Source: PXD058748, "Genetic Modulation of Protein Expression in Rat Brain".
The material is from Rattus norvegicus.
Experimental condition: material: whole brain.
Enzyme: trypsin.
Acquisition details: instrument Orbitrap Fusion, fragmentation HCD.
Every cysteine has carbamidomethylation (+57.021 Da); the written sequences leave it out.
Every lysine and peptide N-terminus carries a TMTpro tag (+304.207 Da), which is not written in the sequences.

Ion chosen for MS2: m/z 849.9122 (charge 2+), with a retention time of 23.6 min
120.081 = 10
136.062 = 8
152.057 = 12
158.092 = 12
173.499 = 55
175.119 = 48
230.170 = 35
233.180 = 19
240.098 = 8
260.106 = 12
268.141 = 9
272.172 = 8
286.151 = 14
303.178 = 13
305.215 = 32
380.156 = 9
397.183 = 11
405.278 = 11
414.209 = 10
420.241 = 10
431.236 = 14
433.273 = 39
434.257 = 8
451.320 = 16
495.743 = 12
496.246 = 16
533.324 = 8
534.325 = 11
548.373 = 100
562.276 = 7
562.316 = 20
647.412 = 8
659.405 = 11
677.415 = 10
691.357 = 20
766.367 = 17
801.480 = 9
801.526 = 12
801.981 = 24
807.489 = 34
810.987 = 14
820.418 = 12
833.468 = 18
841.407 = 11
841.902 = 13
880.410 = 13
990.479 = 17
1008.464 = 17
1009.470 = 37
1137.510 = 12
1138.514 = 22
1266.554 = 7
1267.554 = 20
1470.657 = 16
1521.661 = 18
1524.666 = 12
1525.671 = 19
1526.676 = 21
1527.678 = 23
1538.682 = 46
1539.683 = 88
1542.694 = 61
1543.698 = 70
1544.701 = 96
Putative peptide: QEEQNGFMQQR
Estimated confidence: 0.99
Alternatives: nothing close
PTMs: only the fixed ones; Molecular formula: C64[13C]7H112N20[15N]2O24S; Monoisotopic mass: 1697.8116 Da; Precursor error: -1.0 ppm; Intensity explained: 26%; Order taken from the database: none
Marked peaks: y1 at 175.119, y2 at 303.178, y3 at 431.236, y4 at 562.276, y6 at 766.367, y7 at 880.410, y8 at 1008.464, y9 at 1137.510, y10 at 1266.554, b1 at 433.273, b2 at 562.316, b3 at 691.357, b6 at 990.479, y1-NH3 at 158.092, y2-NH3 at 286.151, y3-NH3 at 414.209, a1 at 405.278, a2 at 534.325, precursor-NH3^2 at 841.407, Imm-F at 120.081, cleaved tag at 305.215, precursor-NH3^2 isotope at 841.902